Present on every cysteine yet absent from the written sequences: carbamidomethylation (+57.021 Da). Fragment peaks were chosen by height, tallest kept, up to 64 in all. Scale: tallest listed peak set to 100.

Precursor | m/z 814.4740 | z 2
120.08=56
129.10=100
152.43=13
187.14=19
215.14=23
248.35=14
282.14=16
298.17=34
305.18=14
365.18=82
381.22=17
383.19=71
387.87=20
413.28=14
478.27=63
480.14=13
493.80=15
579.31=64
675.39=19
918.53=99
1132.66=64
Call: [Gln->pyro-Glu]-QAVTITLPDLVLHPK (0.90)
Elemental formula: C76H126N18O21 | Theoretical neutral mass: 1626.9345 Da | Precursor error: -0.6 ppm | Backbone bonds with an ion: 5 of 14 | From protein: Death domain-containing protein (TRIADDRAFT_24276, B3RVS2) | Protein positions: 256-270 | Measured neutral mass: 1626.933 Da | Residues the ladder does not order: Q1-V3, T6-L7, P8-L12, H13-K15
Matched peaks: 129.10 (y1-18), 918.53 (y8), 365.18 (b4-18), 383.19 (b4), 579.31 (b6-18), 1132.66 (y10), 478.27 (b5-18), 215.14 (internal-TI), 187.14 (internal-TI-28), 381.22 (y3), 282.14 (b3)

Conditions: Biological source: Trichoplax sp. H2. Recorded for this sample: material: whole animals. Peptides were generated by digestion with trypsin. MS/MS on Q Exactive, fragmentation by HCD.